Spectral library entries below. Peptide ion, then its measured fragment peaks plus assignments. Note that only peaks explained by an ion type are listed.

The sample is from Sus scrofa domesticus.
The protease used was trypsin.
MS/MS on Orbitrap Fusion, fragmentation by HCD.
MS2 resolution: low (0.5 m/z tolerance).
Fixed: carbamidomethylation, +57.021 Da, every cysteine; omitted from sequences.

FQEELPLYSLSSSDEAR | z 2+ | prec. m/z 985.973
mz:175.37 int:185 = y1
mz:246.14 int:154 = y2
mz:276.19 int:518 = b2
mz:534.52 int:229 = b4
mz:630.54 int:170 = b5-17
mz:647.56 int:202 = b5
mz:751.62 int:166 = y7
mz:951.74 int:165 = y9
mz:1114.87 int:171 = y10
mz:1325.01 int:1000 = y12
mz:1326.09 int:408 = y12 isotope
Assignment confidence: confident

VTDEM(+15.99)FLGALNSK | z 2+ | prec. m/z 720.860
mz:173.17 int:306 = a2
mz:183.16 int:132 = b2-18
mz:201.10 int:245 = b2
mz:234.27 int:244 = y2
mz:298.34 int:172 = b3-18
mz:331.29 int:157 = y3-17
mz:348.25 int:398 = y3
mz:443.38 int:123 = y4-18
mz:445.29 int:116 = b4
mz:461.48 int:181 = y4
mz:532.53 int:128 = y5
mz:589.44 int:1000 = y6
mz:590.54 int:279 = y6 isotope
mz:702.62 int:504 = y7
mz:703.48 int:240 = y7 isotope
mz:712.13 int:121 = p-18^2+
mz:849.75 int:417 = y8
mz:850.82 int:158 = y8 isotope
mz:1125.92 int:130 = y10
mz:1240.85 int:163 = y11
Assignment confidence: confident